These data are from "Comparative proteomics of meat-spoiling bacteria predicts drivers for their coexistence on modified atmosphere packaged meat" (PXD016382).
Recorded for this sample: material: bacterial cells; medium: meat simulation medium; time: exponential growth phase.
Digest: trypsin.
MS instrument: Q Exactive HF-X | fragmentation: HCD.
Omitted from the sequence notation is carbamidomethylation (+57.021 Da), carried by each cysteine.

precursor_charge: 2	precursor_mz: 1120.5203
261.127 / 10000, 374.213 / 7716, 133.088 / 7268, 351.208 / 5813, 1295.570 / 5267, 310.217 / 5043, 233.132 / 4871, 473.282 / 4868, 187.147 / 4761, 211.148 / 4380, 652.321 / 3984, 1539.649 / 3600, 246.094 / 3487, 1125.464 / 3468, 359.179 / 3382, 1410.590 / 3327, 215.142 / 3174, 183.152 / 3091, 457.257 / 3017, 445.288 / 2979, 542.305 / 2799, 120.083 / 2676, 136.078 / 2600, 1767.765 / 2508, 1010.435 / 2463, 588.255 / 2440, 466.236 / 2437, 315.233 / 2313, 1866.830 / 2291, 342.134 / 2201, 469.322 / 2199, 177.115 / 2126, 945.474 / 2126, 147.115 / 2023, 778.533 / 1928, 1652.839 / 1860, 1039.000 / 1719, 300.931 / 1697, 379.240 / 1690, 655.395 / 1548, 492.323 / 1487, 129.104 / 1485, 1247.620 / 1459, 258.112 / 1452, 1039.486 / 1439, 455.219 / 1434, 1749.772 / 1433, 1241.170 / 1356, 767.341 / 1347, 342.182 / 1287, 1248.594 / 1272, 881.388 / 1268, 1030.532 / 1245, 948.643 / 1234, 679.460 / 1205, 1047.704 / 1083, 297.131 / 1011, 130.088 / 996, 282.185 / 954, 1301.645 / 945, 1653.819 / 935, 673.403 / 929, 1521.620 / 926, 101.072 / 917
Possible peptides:
1. YPIVS[Formyl]IEDGLDENDWDGFK, probability 50%
Neutral mass: 2239.026 Da
Annotation:
261.127 / 10000 = b2, 374.213 / 7716 = b3, 133.088 / 7268 = unassigned, 351.208 / 5813 = y3, 1295.570 / 5267 = y11, 310.217 / 5043 = int. PIV, 233.132 / 4871 = a2, 473.282 / 4868 = b4, 187.147 / 4761 = unassigned, 211.148 / 4380 = int. PI, 652.321 / 3984 = y5, 1539.649 / 3600 = y13, 246.094 / 3487 = unassigned, 1125.464 / 3468 = y9, 359.179 / 3382 = unassigned, 1410.590 / 3327 = y12, 215.142 / 3174 = unassigned, 183.152 / 3091 = int. PI-CO, 457.257 / 3017 = unassigned, 445.288 / 2979 = a4, 542.305 / 2799 = unassigned, 120.083 / 2676 = Imm-F, 136.078 / 2600 = Imm-Y, 1767.765 / 2508 = y15, 1010.435 / 2463 = y8, 588.255 / 2440 = unassigned, 466.236 / 2437 = y4, 315.233 / 2313 = unassigned, 1866.830 / 2291 = y16, 342.134 / 2201 = unassigned, 469.322 / 2199 = unassigned, 177.115 / 2126 = unassigned, 945.474 / 2126 = b8, 147.115 / 2023 = y1, 778.533 / 1928 = unassigned, 1652.839 / 1860 = unassigned, 1039.000 / 1719 = unassigned, 300.931 / 1697 = unassigned, 379.240 / 1690 = unassigned, 655.395 / 1548 = unassigned, 492.323 / 1487 = unassigned, 129.104 / 1485 = y1-H2O, 1247.620 / 1459 = unassigned, 258.112 / 1452 = unassigned, 1039.486 / 1439 = unassigned, 455.219 / 1434 = unassigned, 1749.772 / 1433 = unassigned, 1241.170 / 1356 = unassigned, 767.341 / 1347 = y6, 342.182 / 1287 = unassigned, 1248.594 / 1272 = unassigned, 881.388 / 1268 = y7, 1030.532 / 1245 = unassigned, 948.643 / 1234 = unassigned, 679.460 / 1205 = unassigned, 1047.704 / 1083 = unassigned, 297.131 / 1011 = unassigned, 130.088 / 996 = y1-NH3, 282.185 / 954 = unassigned, 1301.645 / 945 = unassigned, 1653.819 / 935 = unassigned, 673.403 / 929 = unassigned, 1521.620 / 926 = unassigned, 101.072 / 917 = unassigned